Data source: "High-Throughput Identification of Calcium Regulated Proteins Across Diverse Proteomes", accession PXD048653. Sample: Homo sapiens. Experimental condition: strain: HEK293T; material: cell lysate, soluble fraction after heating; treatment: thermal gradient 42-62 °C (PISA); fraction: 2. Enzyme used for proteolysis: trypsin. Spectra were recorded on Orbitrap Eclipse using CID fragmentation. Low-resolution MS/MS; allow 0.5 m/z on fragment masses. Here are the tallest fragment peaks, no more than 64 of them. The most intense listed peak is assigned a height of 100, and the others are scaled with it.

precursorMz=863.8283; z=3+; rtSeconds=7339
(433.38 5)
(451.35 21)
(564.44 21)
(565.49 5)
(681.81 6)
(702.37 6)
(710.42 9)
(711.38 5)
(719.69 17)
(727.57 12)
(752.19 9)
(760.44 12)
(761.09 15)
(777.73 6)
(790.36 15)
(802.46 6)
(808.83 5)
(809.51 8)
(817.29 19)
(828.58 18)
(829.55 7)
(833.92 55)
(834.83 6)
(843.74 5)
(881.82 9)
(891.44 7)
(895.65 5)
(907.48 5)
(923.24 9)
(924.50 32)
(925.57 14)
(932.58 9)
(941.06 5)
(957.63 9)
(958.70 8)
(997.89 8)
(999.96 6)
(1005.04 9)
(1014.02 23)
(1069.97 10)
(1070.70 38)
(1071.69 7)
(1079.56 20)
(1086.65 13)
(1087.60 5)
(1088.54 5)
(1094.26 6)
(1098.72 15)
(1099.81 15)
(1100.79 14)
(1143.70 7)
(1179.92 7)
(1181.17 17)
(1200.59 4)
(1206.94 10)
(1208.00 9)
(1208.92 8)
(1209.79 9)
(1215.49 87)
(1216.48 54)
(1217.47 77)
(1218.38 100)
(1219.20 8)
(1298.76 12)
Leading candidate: (+304.21)-QYNVDYK(+304.21)LETYLK(+304.21)
Certainty: 99%
Mods: a TMTpro tag on the N-terminus, a TMTpro tag on K7 and a TMTpro tag on K13
Calculated monoisotopic mass: 2588.4672 Da
Intensity explained: 38%
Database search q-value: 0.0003
Species: Homo sapiens
Observed mass: 2588.463 Da
Ions assigned:
ion	m/z
y1	451.35
y2	564.44
y2 13C	565.49
b3	710.42
b3 13C	711.38
y3	727.57
y7^2	752.19
b7^2	760.44
b4	809.51
b8^2	817.29
y4	828.58
y4 13C	829.55
y8^2	833.92
b9^2	881.82
b5-17	907.48
b10-18^2	923.24
b5	924.50
b5 13C	925.57
y5	957.63
y11^2	997.89
b11^2	1014.02
y6	1070.70
y6 13C	1071.69
y12^2	1079.56
b6	1087.60